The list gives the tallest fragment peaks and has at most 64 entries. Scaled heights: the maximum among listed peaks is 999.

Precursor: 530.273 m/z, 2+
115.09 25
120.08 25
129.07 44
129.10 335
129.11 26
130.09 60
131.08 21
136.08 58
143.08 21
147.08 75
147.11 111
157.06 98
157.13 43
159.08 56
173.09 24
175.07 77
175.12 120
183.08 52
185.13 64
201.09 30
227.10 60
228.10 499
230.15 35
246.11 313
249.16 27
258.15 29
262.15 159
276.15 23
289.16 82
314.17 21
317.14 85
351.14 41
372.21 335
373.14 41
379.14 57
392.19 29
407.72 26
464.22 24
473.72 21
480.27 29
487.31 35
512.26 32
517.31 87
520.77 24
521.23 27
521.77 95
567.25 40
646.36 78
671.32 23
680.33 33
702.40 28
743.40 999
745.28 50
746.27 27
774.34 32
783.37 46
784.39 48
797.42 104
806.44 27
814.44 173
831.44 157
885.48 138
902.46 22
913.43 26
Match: SSAAPETLQR
P(correct): 0.99
Modifications: none
Elemental formula: C43H74N14O17
Matched intensity: 60%
Measured neutral mass: 1058.531 Da
Residues the ladder does not order: T7-Q9
Ions assigned: y_6+ 743.40; b_3-H2O+ 228.10; y_6++ 372.21; b_3+ 246.11; y_7+ 814.44; y_8+ 885.48; y_1+ 175.12; y_7-NH3+ 797.42; b_2-H2O+ 157.06; y_4+ 517.31; b_4+ 317.14; y_5+ 646.36; b_2+ 175.07; a_2+ 147.08; int(PE) 227.10; int(SA) 159.08; immonium R 129.11; y_7++ 407.72; int(AA-CO) 115.09; int(SA-CO) 131.08; int(AA) 143.08

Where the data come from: Sample: Cricetulus griseus. Recorded for this sample: strain: CHO-K1 (monoclonal antibody producing); material: cells; medium: SFM-II; treatment: 37 °C (no shift). The proteins had been digested by trypsin. Instrument: Orbitrap Eclipse (fragmentation by HCD).